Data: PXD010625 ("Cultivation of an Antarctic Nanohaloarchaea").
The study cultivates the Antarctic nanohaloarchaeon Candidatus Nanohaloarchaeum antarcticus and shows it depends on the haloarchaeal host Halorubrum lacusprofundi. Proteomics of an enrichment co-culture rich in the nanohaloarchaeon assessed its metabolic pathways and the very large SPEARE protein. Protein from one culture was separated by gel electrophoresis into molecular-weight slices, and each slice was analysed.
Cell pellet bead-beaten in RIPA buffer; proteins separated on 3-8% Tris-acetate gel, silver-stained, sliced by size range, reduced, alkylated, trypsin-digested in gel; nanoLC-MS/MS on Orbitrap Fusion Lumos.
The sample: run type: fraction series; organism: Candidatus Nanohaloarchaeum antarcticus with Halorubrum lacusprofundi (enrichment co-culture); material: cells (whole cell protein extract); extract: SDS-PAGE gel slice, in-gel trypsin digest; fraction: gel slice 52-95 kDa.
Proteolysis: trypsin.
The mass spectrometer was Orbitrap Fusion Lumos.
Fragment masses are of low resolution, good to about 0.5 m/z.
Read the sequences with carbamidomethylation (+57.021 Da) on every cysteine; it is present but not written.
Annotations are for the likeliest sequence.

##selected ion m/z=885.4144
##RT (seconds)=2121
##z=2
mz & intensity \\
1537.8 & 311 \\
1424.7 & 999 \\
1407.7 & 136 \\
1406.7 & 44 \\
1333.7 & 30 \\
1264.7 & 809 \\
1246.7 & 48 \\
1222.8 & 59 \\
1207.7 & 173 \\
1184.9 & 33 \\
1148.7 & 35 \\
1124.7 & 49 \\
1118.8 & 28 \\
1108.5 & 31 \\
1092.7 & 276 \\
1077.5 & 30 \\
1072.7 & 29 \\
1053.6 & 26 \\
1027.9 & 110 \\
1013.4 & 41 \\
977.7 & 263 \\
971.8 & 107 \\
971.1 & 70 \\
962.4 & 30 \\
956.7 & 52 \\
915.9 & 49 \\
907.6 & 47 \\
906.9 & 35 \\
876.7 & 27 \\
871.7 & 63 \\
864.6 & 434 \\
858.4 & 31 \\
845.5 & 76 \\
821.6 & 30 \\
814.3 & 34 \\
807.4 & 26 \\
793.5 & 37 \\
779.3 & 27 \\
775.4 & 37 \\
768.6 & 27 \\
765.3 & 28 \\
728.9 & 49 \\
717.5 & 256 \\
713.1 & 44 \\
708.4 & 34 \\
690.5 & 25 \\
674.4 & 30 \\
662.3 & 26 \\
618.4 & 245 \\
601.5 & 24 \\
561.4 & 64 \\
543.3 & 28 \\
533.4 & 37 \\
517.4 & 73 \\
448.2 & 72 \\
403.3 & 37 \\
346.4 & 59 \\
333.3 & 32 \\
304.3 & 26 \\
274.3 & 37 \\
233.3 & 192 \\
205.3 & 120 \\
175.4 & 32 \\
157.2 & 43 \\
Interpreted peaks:
157.2: y1-18
205.3: a2
233.3: b2
304.3: y2
346.4: b3
403.3: y3
517.4: y4
601.5: y5-17
618.4: y5
713.1: y12^2+
717.5: y6
775.4: b7-18
793.5: b7
864.6: y7
876.7: prec-18^2+
977.7: y8
1053.6: b9
1092.7: y9
1124.7: a10
1207.7: y10
1246.7: y11-18
1264.7: y11
1406.7: y12-18
1407.7: y12-17
1424.7: y12
1537.8: y13
First choice: TMICGDDLFVTNVER, very strong
Modifications: only the fixed ones
Molecular formula: C74H120N20O26S2